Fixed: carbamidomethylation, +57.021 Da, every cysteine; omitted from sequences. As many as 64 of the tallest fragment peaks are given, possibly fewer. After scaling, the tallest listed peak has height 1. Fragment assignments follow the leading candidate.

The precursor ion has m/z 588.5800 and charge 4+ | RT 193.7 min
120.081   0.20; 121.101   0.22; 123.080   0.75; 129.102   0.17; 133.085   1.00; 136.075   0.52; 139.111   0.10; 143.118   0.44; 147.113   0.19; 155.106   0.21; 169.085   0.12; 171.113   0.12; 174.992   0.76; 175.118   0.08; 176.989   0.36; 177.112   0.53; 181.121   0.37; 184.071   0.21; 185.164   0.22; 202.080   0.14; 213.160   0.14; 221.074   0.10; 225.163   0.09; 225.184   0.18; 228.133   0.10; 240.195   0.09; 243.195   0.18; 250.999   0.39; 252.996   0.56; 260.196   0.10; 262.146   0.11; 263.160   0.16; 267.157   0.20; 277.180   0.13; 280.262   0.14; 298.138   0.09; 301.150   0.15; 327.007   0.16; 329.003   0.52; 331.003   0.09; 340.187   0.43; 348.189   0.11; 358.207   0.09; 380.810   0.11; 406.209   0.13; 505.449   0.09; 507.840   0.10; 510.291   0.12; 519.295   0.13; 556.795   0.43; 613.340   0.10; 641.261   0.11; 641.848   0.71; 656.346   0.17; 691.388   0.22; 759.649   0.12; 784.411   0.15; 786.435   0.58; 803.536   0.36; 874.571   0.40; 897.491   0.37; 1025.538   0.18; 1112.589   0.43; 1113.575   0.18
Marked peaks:
- 147.113: y1
- 406.209: y4
- 519.295: y5
- 656.346: y6
- 784.411: y7
- 262.146: y7+++
- 897.491: y8
- 1025.538: y10
- 1112.589: y11
- 556.795: y11++
- 613.340: y12++
- 641.848: y13++
- 691.388: y14++
- 213.160: b2
- 510.291: b5
- 786.435: b7
- 129.102: y1-H2O
- 185.164: a2
- 228.133: internal-AVG
- 298.138: internal-APE
- 340.187: internal-PEL
- 348.189: internal-YIA
- 136.075: imm(Y)
Suggested sequence: IVAPELYIAVGISGAIQHLAGMK
Assignment confidence: 0.99
Elemental formula: C108H179N27O29S
Species: Homo sapiens
Observed mass: 2350.291 Da
Order not fixed by the main ion series: I1-V2, A3-E5, L6-Y7, I8-A9, G14-A15, A20-M22

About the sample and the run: The sample under study is from Homo sapiens. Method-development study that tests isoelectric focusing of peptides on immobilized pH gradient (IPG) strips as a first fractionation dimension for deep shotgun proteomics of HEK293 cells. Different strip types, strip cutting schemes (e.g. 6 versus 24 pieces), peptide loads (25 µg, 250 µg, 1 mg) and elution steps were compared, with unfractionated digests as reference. Sample details: run type: fraction series; strain: HEK293; material: cells; dose: 1 mg peptide; fraction: 04. The protein sample was treated with trypsin for digestion. The fragmentation method was HCD.